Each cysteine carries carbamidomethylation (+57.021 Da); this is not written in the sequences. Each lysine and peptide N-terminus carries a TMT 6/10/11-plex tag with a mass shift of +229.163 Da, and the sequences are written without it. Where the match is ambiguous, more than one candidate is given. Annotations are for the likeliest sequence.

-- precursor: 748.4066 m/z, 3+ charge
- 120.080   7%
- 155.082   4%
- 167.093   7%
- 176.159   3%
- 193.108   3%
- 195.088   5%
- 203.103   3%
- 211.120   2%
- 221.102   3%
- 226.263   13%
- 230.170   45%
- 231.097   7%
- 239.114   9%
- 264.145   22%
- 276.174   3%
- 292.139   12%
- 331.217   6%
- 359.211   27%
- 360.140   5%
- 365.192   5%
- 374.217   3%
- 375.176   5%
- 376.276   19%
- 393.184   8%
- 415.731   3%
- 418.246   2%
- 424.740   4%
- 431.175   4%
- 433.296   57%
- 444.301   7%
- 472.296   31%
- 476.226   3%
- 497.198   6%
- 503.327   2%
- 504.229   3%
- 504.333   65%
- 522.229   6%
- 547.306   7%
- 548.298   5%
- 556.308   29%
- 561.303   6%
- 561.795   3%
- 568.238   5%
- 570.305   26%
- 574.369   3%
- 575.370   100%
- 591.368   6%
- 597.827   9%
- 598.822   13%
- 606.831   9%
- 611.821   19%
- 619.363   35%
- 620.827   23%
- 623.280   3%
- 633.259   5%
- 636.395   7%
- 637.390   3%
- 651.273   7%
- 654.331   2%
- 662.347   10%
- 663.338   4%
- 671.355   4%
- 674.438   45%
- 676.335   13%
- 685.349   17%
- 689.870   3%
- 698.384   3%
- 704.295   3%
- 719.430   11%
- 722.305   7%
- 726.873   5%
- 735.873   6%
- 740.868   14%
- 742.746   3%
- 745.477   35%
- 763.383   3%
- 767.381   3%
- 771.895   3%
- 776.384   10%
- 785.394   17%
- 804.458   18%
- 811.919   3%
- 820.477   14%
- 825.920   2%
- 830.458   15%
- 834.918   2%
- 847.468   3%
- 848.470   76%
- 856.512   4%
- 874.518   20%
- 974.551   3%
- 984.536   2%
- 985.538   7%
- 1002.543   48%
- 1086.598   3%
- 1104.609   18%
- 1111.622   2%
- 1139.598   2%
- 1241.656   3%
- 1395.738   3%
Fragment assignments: y4 = 575.370, b5 = 848.470, y3 = 504.333, y2 = 433.296, b7 = 1002.543, y5 = 674.438, intact tag = 230.170, y6 = 745.477, b3 = 619.363, b2 = 472.296, b1 = 359.211, b8++ = 570.305, b9++ = 620.827, y7 = 874.518, b9-H2O++ = 611.821, y1 = 376.276, y9 = 1104.609, b10++ = 685.349, b12++ = 785.394, b5-H2O = 830.458, b11-H2O++ = 740.868, a5 = 820.477, int. PGH = 292.139, b12-H2O++ = 776.384, int. HT = 239.114, int. TPGH = 393.184, int. TE = 231.097, int. PGHTEE = 651.273, immonium F = 120.080, int. GH-CO = 167.093, a2 = 444.301, b8-H2O++ = 561.303, a3 = 591.368, a1 = 331.217, int. PGHTE = 522.229, int. HTEE = 497.198, int. TEE = 360.140, int. GH = 195.088, int. TEEA = 431.175, y7-H2O = 856.512, int. PG = 155.082, y9-H2O = 1086.598, int. TE-CO = 203.103, y10 = 1241.656, y12 = 1395.738, a7 = 974.551, b8-NH3++ = 561.795, int. HT-H2O = 221.102, b8 = 1139.598, b13++ = 834.918, int. HT-CO = 211.120, b7-H2O = 984.536, b13-H2O++ = 825.920
Potential peptides:
  ELFQTPGHTEEAVAAGK (99%)
Mods: only the fixed ones | Calculated mass: 2242.1999 Da | Precursor mass error: -0.9 ppm | Share of listed intensity explained: 76% | Species: Homo sapiens | Neutral mass: 2242.198 Da | Order taken from the database: Q4-T5, P6-G7

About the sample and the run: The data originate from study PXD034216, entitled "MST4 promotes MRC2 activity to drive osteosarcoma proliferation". The sample comes from Homo sapiens. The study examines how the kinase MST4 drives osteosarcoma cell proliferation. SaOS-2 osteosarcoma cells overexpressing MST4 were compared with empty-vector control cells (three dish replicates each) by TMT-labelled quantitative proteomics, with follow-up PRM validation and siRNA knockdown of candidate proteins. Experimental condition: strain: SaOS-2; material: osteosarcoma cells; tmt mix: MST4 overexpression and empty vector control, three replicates each. The protein sample was treated with trypsin for digestion. Acquisition: HCD on Orbitrap Fusion.